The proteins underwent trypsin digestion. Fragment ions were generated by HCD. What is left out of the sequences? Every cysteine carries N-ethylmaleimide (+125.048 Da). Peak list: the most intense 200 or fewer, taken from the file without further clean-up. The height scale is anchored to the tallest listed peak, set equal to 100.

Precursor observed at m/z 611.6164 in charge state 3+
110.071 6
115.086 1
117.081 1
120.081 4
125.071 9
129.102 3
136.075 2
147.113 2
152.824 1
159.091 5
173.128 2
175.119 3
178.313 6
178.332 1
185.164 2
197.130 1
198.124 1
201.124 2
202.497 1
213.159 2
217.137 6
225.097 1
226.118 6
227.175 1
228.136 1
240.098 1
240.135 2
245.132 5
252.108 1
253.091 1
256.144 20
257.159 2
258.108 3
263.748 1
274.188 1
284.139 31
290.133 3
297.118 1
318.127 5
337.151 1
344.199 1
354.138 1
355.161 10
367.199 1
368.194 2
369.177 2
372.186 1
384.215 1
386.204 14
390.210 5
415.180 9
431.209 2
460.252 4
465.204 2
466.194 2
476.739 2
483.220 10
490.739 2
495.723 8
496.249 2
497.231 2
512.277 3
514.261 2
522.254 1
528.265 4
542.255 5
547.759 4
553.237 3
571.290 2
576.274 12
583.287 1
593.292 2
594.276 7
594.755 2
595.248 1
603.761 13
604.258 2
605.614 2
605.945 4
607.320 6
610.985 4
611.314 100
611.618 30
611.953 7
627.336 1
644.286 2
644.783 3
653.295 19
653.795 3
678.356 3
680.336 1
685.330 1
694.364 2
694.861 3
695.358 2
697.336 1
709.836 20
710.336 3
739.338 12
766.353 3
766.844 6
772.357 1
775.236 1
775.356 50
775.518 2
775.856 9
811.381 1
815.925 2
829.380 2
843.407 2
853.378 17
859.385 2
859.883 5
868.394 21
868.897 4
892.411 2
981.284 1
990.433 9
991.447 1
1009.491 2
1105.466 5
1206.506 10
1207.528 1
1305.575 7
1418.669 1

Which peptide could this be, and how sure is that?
{"PWMIVTDHNYGEGSAR": "confident"}

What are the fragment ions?
mz,ion
175.119,y1
390.210,y4
576.274,y6
739.338,y7
853.378,y8
990.433,y9
495.723,y9^2+
1105.466,y10
553.237,y10^2+
1206.506,y11
603.761,y11^2+
1305.575,y12
653.295,y12^2+
1418.669,y13
709.836,y13^2+
775.356,y14^2+
868.394,y15^2+
284.139,b2
415.180,b3
528.265,b4
627.336,b5
843.407,b7
490.739,b8^2+
547.759,b9^2+
594.755,y11-H2O^2+
595.248,y11-NH3^2+
644.286,y12-H2O^2+
644.783,y12-NH3^2+
766.353,y14-H2O^2+
766.844,y14-NH3^2+
859.385,y15-H2O^2+
859.883,y15-NH3^2+
256.144,a2
605.614,prec-H2O^3+
605.945,prec-NH3^3+
611.618,prec^3+
173.128,int(VT-CO)
185.164,int(IV-CO)
201.124,int(VT)
213.159,int(IV)
217.137,int(MI-CO)
245.132,int(MI)
252.108,int(HN)
290.133,int(WM-CO)
318.127,int(WM)
344.199,int(MIV)
354.138,int(TDH)
431.209,int(WMI)
110.071,imm(H)
136.075,imm(Y)
159.091,imm(W)
604.258,y11^2+ isotope
611.953,prec^3+ isotope
653.795,y12^2+ isotope
710.336,y13^2+ isotope
775.856,y14^2+ isotope
868.897,y15^2+ isotope

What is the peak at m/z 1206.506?
The identity of the m/z 1206.506 peak is y11: the last 11 residues (TDHNYGEGSAR), charge 1+.

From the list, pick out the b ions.
b2, b3, b4, b5, b7, b8 and b9.

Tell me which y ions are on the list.
y1, y4, y6, y7, y8, y9, y10, y11, y12, y13, y14 and y15.